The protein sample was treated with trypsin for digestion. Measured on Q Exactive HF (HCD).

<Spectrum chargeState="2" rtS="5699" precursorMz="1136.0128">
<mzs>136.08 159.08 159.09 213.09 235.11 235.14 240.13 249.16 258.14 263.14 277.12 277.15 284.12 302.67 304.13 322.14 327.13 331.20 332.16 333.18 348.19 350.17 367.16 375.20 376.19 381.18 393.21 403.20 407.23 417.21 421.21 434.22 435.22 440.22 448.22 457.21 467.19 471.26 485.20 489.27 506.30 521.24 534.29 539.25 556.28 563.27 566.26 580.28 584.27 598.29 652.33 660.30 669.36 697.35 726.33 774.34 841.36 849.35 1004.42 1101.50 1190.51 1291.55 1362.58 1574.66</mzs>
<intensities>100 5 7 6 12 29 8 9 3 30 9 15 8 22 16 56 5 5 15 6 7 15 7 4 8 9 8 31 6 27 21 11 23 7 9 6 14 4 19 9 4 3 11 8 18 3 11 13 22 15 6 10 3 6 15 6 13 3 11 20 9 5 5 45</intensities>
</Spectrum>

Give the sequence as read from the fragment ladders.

The uncharged mass of the precursor at m/z 1136.0128 (2+) is 2270.011 Da.

y ladder, read from the C-terminal end, beginning with water plus a proton (19.018):
y? 333.18: +314.16 = a gap that may be K + W (this step gives no order)
y? 434.22: +101.04 = T
y? 563.27: +129.05 = E
y? 726.33: +163.06 = Y
y? 841.36: +115.03 = D
y? 1004.42: +163.06 = Y
y? 1190.51: +186.09 = W
y? 1291.55: +101.04 = T
y? 1362.58: +71.03 = A
y? 1574.66: +212.08 = a gap that may be D + P (this step gives no order)
The whole peptide (MH+) lies 696.36 above the last y ion, matching residues left unassigned

The b ladder begins at 1.007 (a proton) and is read from the N-terminus:
b2 263.14: +262.13 = a gap that may be V + Y (this step gives no order)
b3 350.17: +87.03 = S
b4 421.21: +71.04 = A
b5 584.27: +163.06 = Y
b6 697.35: +113.08 = L/I

Reading, N- to C-terminus: [gap 262.13]SAYL[gap 212.08]ATWYDYET[gap 314.16] (unresolved stretches are given as masses). Read L as L or I.

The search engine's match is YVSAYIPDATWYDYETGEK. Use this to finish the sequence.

- YV: calculated 262.132, observed 262.13
- PD: calculated 212.080, observed 212.08
- GEK: calculated 314.159, observed 314.16
The whole peptide comes to 2270.006 Da, against 2270.011 measured.

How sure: confident, 99%
Explained peaks: 136.08 (Imm-Y), 159.08 (internal-SA), 159.09 (Imm-W), 213.09 (internal-PD), 235.11 (internal-AY), 235.14 (a2), 249.16 (internal-YI-CO), 258.14 (y2-H2O), 263.14 (b2), 277.15 (internal-YI), 284.12 (internal-PDA), 304.13 (internal-SAY-H2O), 322.14 (internal-SAY), 332.16 (b3-H2O), 333.18 (y3), 348.19 (internal-AYI), 350.17 (b3), 393.21 (a4), 403.20 (b4-H2O), 421.21 (b4), 434.22 (y4), 435.22 (internal-SAYI), 556.28 (a5), 563.27 (y5), 566.26 (b5-H2O), 584.27 (b5), 669.36 (a6), 697.35 (b6), 726.33 (y6), 841.36 (y7), 1004.42 (y8), 1190.51 (y9), 1291.55 (y10), 1362.58 (y11), 1574.66 (y13)